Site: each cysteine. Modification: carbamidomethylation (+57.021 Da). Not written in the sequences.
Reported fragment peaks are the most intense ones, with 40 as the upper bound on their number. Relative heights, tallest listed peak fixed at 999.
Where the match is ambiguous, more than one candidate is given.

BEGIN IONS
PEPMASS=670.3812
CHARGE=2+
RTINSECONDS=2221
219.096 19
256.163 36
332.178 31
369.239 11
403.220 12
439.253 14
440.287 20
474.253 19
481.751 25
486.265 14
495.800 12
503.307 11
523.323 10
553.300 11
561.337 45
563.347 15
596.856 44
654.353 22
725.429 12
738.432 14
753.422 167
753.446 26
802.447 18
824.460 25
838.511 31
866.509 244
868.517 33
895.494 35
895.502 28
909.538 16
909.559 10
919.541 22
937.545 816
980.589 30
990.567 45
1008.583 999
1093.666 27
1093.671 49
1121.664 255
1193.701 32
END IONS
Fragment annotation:
| m/z | ion |
|---|---|
| 1008.583 | b10 |
| 937.545 | b9 |
| 1121.664 | b11 |
| 866.509 | b8 |
| 753.422 | b7 |
| 1093.671 | a11 |
| 990.567 | b10-H2O |
| 561.337 | b11++ |
| 596.856 | b12++ |
| 256.163 | internal-IAA |
| 838.511 | a8 |
| 332.178 | y3 |
| 980.589 | a10 |
| 919.541 | b9-H2O |
| 654.353 | b6 |
| 219.096 | y2 |
| 474.253 | y5 |
| 486.265 | b4 |
| 725.429 | a7 |
| 403.220 | y4 |
| 523.323 | internal-PAVIAA |
Plausible peptides:
* TVERPAVIAAIAE (99%)
Theoretical neutral mass: 1338.7507 Da | Intensity explained: 88% | Backbone bonds with an ion: 8 of 12 | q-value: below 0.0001 | Taxon: Caulobacter vibrioides | Cleavage: one end was not made by the enzyme | Order not fixed by the main ion series: T1-R4, P5-A6

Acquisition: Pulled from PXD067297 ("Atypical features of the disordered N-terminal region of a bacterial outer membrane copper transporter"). This one is from Caulobacter vibrioides NA1000. Recorded for this sample: strain: NA1000; medium: PYE. The digest was prepared with trypsin. Which instrument? timsTOF Pro.